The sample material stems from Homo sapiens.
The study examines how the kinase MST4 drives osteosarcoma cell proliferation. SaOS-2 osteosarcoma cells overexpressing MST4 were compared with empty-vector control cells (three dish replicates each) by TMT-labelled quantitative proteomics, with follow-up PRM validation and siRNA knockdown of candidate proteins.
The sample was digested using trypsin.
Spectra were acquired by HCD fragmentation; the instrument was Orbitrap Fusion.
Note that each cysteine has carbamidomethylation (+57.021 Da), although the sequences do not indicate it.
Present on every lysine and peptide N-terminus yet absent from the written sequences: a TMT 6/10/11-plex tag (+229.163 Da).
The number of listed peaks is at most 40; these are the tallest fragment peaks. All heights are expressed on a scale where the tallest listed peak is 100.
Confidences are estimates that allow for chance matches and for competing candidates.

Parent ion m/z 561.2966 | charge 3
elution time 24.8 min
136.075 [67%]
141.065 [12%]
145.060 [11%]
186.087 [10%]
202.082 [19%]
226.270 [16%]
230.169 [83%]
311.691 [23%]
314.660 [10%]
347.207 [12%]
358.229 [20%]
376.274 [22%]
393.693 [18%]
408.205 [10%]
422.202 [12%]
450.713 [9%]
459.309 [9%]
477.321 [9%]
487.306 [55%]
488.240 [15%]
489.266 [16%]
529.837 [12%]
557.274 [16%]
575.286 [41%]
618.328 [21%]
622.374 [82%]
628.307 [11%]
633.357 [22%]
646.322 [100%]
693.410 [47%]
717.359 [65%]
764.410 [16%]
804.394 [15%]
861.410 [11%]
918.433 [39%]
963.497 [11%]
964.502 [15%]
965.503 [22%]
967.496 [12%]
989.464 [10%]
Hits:
1) EESAASGGAAYT[-18.0106]K (good)
Modifications: dehydration on T12 | Calculated monoisotopic mass: 1680.8725 Da | Bonds covered: 10 of 12 | Protein's organism: Homo sapiens | Observed mass: 1680.868 Da | Stretches of unproven order: E1-S3
Peaks accounted for: 376.27 is y1, 459.31 is y2, 622.37 is y3, 311.69 is y3++, 693.41 is y4, 347.21 is y4++, 575.29 is b3, 646.32 is b4, 717.36 is b5, 804.39 is b6, 861.41 is b7, 918.43 is b8, 989.46 is b9, 557.27 is b3-H2O, 628.31 is b4-H2O, 618.33 is a4, 145.06 is SG internal, 186.09 is GGA internal, 202.08 is SGG internal, 136.08 is imm. Y, 230.17 is cleaved tag